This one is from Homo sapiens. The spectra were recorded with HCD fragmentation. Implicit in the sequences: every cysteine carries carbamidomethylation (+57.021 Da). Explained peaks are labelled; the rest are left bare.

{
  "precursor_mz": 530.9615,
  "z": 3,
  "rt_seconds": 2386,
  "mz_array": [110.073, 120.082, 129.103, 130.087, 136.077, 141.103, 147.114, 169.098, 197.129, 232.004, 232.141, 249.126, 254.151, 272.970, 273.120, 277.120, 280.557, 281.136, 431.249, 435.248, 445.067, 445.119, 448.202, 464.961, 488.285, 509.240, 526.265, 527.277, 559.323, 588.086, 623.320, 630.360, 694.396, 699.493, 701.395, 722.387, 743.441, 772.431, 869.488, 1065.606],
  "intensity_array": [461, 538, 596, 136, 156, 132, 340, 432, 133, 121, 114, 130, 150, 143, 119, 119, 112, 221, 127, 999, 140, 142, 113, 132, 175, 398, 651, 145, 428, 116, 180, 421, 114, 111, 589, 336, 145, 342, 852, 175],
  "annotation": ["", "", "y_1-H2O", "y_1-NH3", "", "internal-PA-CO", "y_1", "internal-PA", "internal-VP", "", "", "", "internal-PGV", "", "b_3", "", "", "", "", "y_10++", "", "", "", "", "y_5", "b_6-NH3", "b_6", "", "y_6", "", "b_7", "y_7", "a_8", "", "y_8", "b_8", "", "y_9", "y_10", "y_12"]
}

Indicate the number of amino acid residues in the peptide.
18 residues in total.

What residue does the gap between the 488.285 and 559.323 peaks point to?
The interval measures 71.038 and matches alanine (A), residue mass 71.037.

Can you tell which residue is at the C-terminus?
K, lysine.

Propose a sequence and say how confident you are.
TGNPGVPVPAAAAAAAQK (0.99)

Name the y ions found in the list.
y1, y5, y6, y7, y8, y9, y10 and y12.